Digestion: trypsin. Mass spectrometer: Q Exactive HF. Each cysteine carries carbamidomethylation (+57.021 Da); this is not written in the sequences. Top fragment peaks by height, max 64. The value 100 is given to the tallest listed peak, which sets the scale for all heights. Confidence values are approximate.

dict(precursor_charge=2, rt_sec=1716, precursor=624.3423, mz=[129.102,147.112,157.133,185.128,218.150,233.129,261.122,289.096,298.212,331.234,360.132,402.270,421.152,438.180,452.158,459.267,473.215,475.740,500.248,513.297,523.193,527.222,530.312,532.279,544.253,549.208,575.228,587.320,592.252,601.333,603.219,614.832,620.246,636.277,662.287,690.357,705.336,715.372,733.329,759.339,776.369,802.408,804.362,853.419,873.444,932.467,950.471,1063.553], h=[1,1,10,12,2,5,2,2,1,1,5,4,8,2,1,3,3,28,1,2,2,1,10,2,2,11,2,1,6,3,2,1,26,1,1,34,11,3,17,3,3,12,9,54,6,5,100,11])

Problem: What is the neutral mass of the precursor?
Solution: 1246.670 Da, the result of (m/z minus 1.00728) times 2.

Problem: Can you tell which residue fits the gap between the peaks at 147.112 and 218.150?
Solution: They sit 71.038 apart, and that matches alanine (A) (residue mass 71.037).

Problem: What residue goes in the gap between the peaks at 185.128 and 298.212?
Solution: A difference of 113.084 is observed; it matches leucine or isoleucine (L/I), residue mass 113.084.

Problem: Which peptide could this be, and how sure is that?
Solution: {"AILPYCQALAK": "high, 99%"}

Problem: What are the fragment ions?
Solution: y1-H2O (129.102) | y1 (147.112) | a2 (157.133) | b2 (185.128) | y2 (218.150) | int(PY-CO) (233.129) | int(PY) (261.122) | int(CQ) (289.096) | b3 (298.212) | y3 (331.234) | int(CQA) (360.132) | y4 (402.270) | int(PYC) (421.152) | int(YCQ) (452.158) | int(CQAL) (473.215) | y8^2 (475.740) | y5-NH3 (513.297) | int(YCQA) (523.193) | y9^2 (532.279) | int(PYCQ) (549.208) | int(PYCQA) (620.246) | y6 (690.357) | int(PYCQAL) (733.329) | y7 (853.419) | y8 (950.471) | y9 (1063.553)